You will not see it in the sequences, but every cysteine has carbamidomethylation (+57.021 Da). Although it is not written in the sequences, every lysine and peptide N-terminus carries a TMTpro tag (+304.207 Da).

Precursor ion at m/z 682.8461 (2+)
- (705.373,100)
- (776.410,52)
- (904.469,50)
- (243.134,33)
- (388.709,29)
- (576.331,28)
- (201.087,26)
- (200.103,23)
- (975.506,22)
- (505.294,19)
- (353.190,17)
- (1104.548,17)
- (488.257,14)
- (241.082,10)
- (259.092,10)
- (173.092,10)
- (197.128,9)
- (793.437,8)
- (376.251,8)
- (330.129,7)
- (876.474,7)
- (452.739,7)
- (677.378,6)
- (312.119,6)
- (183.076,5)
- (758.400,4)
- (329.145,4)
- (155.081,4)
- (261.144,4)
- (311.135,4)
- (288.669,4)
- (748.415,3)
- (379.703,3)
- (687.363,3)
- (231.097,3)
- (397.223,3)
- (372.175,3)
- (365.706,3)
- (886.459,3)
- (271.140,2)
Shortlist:
1. AEAEAQAEEL (almost certain, 99%)
Elemental formula: C51[13C]7H94N12[15N]2O23
Monoisotopic mass: 1363.6792 Da
Share of listed intensity explained: 82%
Bonds covered: 8 of 9
Precursor neutral mass: 1363.678 Da
Specificity: one end was not made by the enzyme
Residues the ladder does not order: E9-L10
Interpreted peaks:
261.144 y_2
376.251 b_1
505.294 b_2
576.331 b_3
705.373 b_4
776.410 b_5
904.469 b_6
975.506 b_7
1104.548 b_8
243.134 y_2-H2O
372.175 y_3-H2O
687.363 b_4-H2O
758.400 b_5-H2O
886.459 b_6-H2O
677.378 a_4
748.415 a_5
876.474 a_6
173.092 int(EA-CO)
183.076 int(EA-H2O)
200.103 int(AQ)
201.087 int(EA)
231.097 int(EE-CO)
241.082 int(EE-H2O)
259.092 int(EE)
271.140 int(AQA)
311.135 int(EAQ-H2O)
312.119 int(EAE-H2O)
329.145 int(EAQ)
330.129 int(EAE)

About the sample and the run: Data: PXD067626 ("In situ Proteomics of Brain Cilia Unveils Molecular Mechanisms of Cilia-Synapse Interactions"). Origin (species): Mus musculus. Conditions of this sample: extract: streptavidin-enriched biotinylated proteins; fraction: fraction 1. Protein digestion was performed with trypsin. Ions fragmented via HCD.